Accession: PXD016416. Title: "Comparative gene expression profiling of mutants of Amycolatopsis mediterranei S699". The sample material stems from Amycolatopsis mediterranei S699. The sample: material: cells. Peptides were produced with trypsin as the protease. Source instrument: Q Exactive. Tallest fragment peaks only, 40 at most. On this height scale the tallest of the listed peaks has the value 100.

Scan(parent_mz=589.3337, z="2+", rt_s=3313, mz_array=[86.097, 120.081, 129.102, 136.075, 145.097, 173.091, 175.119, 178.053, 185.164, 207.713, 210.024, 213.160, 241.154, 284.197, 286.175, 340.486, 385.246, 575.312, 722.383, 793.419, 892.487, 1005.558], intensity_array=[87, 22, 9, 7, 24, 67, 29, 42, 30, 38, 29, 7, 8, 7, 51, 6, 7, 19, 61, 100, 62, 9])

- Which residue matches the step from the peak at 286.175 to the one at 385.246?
  The gap is 99.071, which matches valine (V), residue mass 99.068.

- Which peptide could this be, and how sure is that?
  #1 TALVAFTALDR, probability 99%

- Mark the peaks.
  immonium L/I 86.097
immonium F 120.081
a(2)+ 145.097
b(2)+ 173.091
y(1)+ 175.119
LV-CO internal 185.164
LV internal 213.160
ALV internal 284.197
b(3)+ 286.175
b(4)+ 385.246
y(5)+ 575.312
y(6)+ 722.383
y(7)+ 793.419
y(8)+ 892.487

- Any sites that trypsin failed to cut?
  No site was missed.

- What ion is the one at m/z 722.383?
  The peak at m/z 722.383 comes from y(6)+, that is, the last 6 residues (FTALDR), charge 1+.

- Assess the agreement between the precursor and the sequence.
  Theory gives m/z 589.3324; the error is then +2.2 ppm.